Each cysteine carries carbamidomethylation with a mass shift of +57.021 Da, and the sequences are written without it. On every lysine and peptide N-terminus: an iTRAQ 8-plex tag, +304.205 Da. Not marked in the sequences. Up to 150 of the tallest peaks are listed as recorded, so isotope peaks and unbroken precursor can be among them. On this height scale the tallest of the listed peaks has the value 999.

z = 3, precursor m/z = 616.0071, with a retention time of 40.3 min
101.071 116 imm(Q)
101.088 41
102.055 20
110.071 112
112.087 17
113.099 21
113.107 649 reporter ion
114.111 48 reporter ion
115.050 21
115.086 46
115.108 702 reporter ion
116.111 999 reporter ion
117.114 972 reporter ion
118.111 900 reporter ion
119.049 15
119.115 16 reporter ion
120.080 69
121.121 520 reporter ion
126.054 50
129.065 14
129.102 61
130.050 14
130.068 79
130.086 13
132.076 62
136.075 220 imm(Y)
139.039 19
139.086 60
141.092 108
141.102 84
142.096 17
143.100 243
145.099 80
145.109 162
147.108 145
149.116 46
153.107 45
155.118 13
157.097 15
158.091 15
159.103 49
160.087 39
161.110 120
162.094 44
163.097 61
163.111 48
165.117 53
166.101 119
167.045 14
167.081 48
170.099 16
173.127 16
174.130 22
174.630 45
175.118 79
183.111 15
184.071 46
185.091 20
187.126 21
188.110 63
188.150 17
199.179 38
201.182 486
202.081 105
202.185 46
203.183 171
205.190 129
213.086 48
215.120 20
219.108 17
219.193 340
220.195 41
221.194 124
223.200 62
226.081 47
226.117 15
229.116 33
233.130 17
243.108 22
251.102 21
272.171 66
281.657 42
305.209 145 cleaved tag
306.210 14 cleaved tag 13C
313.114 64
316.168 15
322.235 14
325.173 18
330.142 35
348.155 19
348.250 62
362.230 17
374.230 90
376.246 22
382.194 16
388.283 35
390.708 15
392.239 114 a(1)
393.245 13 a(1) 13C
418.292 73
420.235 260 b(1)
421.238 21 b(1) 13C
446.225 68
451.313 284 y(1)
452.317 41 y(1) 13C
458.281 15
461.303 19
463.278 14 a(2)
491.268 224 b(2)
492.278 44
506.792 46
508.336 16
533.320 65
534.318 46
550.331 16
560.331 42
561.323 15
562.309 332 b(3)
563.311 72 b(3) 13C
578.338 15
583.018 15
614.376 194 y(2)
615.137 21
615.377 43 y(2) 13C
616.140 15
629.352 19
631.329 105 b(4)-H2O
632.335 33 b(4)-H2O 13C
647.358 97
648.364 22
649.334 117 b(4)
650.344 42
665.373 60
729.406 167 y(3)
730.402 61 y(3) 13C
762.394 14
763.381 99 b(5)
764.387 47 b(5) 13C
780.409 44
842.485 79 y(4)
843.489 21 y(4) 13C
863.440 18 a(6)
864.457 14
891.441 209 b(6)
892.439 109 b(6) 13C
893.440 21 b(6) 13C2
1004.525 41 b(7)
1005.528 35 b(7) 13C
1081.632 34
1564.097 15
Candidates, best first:
1) DAASNQLIDYK (very strong)
Modifications: only the fixed ones
Elemental formula: C67[13C]14H132N20[15N]2O26
Theoretical neutral mass: 1845.0094 Da
Precursor error: -5.3 ppm
Intensity explained: 58%
Bond coverage: 10 of 10
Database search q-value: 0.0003
Protein: Catalase (Cat, P17336)
Species: Drosophila melanogaster
Precursor neutral mass: 1844.999 Da
Order taken from the database: none

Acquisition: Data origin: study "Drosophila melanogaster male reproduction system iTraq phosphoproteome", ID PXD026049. Derived from Drosophila melanogaster. Recorded for this sample: material: male reproductive system (testis, accessory gland, ejaculatory duct, ejaculatory bulb); extract: TiO2 phosphopeptide enrichment; mixed conditions: Wolbachia wMel-infected and uninfected males, 3 replicates each. The digesting enzyme was trypsin. Instrument: Q Exactive HF; fragmentation: HCD.